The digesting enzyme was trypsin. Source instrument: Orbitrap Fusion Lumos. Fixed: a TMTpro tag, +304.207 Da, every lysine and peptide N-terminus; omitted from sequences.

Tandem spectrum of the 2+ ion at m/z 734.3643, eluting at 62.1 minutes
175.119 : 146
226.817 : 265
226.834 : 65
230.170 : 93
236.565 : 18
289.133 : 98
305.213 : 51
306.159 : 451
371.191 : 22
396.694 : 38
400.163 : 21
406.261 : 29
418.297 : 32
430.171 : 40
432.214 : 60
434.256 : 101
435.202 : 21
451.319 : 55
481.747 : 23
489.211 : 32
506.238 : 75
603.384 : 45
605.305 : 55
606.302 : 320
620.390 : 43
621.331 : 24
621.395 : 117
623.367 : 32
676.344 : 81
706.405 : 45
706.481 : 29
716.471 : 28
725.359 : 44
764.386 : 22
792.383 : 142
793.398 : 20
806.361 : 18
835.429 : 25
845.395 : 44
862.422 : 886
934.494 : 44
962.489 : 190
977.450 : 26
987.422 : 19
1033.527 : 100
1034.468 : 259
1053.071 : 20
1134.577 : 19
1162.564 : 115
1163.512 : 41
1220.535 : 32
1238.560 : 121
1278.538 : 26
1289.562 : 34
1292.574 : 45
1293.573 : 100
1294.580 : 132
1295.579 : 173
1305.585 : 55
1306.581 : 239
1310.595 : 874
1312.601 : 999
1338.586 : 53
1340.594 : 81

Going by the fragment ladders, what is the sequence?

The precursor ion at m/z 734.3643 carries charge 2+, so its neutral mass is 1466.714 Da.

y series from the C-terminal end, starting value H2O + H+ (19.018):
y1 175.119: +156.101 = R
y2 306.159: +131.040 = M
y3 435.202: +129.043 = E
y4 506.238: +71.036 = A
y5 605.305: +99.067 = V
y6 676.344: +71.039 = A
y7 862.422: +186.078 = W
y8 977.450: +115.028 = D
y9 1034.468: +57.018 = G
Difference between MH+ and the last y ion: 433.25 = E with the terminal +304.21

From a start of one proton (1.007), the b ions read from the N-terminal end:
b1 434.256: +433.249 = E with the terminal +304.21
b3 606.302: +172.046 = perhaps D + G (order unknown)
b4 792.383: +186.081 = W
b6 962.489: +170.106 = perhaps A + V, or G + L/I (order unknown)
b7 1033.527: +71.038 = A
b8 1162.564: +129.037 = E
From the last b ion to the whole peptide (MH+, less water): 287.15 = perhaps M + R, or T + W (order unknown)

The matched peptide reads EGDWAVAEMR and has a calculated mass of 1466.715 Da.

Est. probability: 99%
What each peak is: 175.119 y_1, 289.133 y_2-NH3, 305.213 intact tag, 306.159 y_2, 371.191 internal AVAE, 406.261 a_1, 430.171 internal GDWA, 434.256 b_1, 435.202 y_3, 489.211 y_4-NH3, 506.238 y_4, 605.305 y_5, 606.302 b_3, 676.344 y_6, 725.359 parent-H2O 2+, 764.386 a_4, 792.383 b_4, 862.422 y_7, 934.494 a_6, 962.489 b_6, 977.450 y_8, 1033.527 b_7, 1034.468 y_9, 1134.577 a_8, 1162.564 b_8